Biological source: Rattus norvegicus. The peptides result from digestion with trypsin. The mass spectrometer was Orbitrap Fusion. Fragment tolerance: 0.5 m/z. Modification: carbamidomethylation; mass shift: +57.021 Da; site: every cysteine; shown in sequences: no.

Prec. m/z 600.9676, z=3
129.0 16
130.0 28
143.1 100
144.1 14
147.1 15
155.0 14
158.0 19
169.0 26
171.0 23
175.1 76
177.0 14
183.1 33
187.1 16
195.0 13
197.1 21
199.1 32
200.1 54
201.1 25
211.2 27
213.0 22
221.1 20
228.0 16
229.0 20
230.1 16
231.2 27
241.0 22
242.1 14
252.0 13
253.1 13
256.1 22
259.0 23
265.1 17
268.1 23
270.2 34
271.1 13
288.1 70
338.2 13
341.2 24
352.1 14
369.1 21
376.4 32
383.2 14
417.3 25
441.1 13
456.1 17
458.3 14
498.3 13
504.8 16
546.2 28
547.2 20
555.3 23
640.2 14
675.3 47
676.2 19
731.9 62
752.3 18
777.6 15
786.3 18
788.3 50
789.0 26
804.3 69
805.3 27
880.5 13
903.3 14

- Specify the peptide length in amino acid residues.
  Number of residues: 16.

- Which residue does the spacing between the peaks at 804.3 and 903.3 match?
  For a gap of 99.0, the match is valine (V), with residue mass 99.1.

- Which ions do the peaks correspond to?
  y1 175.1; y2 288.1; y3 417.3; y4 546.2; y5 675.3; y5++ 338.2; y6 804.3; y7 903.3; b2 199.1; b3 270.2; b5 498.3; b6 555.3; b8-H2O++ 376.4; a4 341.2; y5 isotope 676.2; y6 isotope 805.3

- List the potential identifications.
  TPAVEGLTEVEEEELR
Chance of being right: 0.99
Other contenders: nothing close

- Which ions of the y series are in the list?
  y1, y2, y3, y4, y5, y6 and y7.

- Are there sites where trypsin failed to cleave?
  No site was missed.

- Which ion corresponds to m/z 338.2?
  The ion y5++ gives the peak at m/z 338.2; it corresponds to the last 5 residues (EEELR), charge 2+.

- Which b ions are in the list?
  b2, b3, b5 and b6.